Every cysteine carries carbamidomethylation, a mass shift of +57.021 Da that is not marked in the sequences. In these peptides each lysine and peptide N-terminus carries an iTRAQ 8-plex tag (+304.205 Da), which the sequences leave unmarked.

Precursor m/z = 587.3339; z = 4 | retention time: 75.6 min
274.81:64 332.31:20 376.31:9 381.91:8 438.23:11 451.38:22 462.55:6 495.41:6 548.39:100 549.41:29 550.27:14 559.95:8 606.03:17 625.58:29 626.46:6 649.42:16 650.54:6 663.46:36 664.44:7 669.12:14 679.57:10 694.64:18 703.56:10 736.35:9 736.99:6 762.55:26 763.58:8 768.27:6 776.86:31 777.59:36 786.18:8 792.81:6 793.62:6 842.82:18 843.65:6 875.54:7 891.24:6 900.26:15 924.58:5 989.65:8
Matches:
#1 GEGTLNLPWDQPALVK - probable
Elemental formula: C93[13C]14H172N26[15N]2O30; Calculated monoisotopic mass: 2345.3205 Da; Precursor mass error: -5.9 ppm; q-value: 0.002; Precursor neutral mass: 2345.306 Da; Stretches of unproven order: G1-G3, P8-D10, Q11-A13, L14-V15
Ions assigned: 274.81: b3++; 332.31: y3++; 381.91: b5++; 451.38: y1; 495.41: b7++; 548.39: b3; 549.41: b3 isotope; 649.42: b4; 650.54: b4 isotope; 663.46: y3; 664.44: y3 isotope; 679.57: y9++; 694.64: b10++; 736.35: y10++; 762.55: b5; 763.58: b5 isotope; 842.82: b13++; 891.24: y13-H2O++; 900.26: y13++; 989.65: b7

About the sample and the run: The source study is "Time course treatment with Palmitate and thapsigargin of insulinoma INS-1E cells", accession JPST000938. Material from Rattus rattus was analysed. The sample: material: INS-1E insulinoma cells; strain: INS-1E. Digest: trypsin. Fragmentation was carried out by CID, with LTQ Orbitrap Velos as the instrument. Low-resolution MS/MS; allow 0.5 m/z on fragment masses.